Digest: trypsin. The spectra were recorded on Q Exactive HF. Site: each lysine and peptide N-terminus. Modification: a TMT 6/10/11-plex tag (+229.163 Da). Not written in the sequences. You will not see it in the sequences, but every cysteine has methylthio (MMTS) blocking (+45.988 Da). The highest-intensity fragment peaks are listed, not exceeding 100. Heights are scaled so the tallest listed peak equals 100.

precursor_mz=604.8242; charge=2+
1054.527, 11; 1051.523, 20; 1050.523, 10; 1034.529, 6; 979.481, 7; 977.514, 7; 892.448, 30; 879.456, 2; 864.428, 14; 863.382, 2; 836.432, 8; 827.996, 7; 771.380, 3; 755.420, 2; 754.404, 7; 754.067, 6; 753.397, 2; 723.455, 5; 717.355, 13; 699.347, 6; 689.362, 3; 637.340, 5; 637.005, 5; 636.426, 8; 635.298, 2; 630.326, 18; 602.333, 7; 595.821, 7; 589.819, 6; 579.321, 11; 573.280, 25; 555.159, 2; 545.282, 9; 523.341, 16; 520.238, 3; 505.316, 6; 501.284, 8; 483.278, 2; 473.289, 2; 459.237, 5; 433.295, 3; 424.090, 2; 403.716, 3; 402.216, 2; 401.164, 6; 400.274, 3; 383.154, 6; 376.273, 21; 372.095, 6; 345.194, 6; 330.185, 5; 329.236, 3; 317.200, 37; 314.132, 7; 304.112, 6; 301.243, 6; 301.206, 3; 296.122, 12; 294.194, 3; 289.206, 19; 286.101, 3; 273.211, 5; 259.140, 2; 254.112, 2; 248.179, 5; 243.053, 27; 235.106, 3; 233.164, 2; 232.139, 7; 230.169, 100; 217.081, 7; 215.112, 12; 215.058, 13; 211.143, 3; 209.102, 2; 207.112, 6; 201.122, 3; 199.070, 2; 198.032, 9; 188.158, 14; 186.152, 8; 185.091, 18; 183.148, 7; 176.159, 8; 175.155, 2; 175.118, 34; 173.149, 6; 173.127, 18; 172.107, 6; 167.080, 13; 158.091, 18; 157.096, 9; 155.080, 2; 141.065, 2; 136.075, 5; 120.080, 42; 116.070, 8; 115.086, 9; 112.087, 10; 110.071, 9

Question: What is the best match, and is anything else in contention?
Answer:
#1 SPSESFIGR (prob. 99%)

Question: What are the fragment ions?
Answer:
  175.118 y1
  232.139 y2
  579.321 y5
  892.448 y8
  317.200 b1
  501.284 b3
  630.326 b4
  717.355 b5
  864.428 b6
  977.514 b7
  1034.529 b8
  158.091 y1-17
  215.112 y2-17
  483.278 b3-18
  699.347 b5-18
  289.206 a1
  473.289 a3
  602.333 a4
  689.362 a5
  836.432 a6
  595.821 precursor-18^2+
  286.101 internal SES-18
  296.122 internal PSE-18
  304.112 internal SES
  314.132 internal PSE
  401.164 internal PSES
  112.087 immonium R-17
  120.080 immonium F
  230.169 cleaved tag

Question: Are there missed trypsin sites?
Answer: Count: 0.

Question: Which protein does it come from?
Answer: Serine/threonine-protein kinase D1 (Prkd1, Q62101, Mus musculus), residues 241 to 249 (not unique: other genes encoding it, 1).